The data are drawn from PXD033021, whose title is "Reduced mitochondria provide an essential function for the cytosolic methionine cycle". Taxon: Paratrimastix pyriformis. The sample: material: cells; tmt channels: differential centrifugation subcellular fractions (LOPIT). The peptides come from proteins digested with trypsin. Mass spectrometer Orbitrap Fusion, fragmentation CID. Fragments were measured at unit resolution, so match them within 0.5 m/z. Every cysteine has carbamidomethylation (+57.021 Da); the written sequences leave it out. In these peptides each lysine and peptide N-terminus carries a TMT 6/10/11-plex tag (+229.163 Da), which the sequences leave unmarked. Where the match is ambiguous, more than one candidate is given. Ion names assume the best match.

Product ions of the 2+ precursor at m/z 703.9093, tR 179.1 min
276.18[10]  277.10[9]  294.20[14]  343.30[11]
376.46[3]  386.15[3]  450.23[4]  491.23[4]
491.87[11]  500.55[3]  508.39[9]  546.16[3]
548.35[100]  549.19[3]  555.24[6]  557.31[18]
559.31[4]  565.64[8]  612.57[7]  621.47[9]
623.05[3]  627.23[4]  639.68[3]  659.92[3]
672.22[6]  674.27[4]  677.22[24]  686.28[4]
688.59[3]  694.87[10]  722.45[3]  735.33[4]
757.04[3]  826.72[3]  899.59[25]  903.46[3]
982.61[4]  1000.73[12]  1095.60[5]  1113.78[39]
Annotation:
y2-H2O	276.18
y2	294.20
y4-NH3	491.23
y4	508.39
b3	559.31
y5	621.47
p-H2O++	694.87
y7	735.33
b7	899.59
b8-H2O	982.61
b8	1000.73
b9	1113.78
What it could be: {"TLDLGGLTLQF": "almost certain"}
Modifications: only the fixed ones
Calculated mass: 1405.8020 Da
Backbone bonds with an ion: 6 of 10
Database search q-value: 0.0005
Protein match: Flavo-diiron protein FprA1 (PAPYR_9607, A0ABQ8U812)
Protein's organism: Paratrimastix pyriformis
Precursor neutral mass: 1405.804 Da
Specificity: one end was not made by the enzyme
Stretches of unproven order: T1-D3, Q10-F11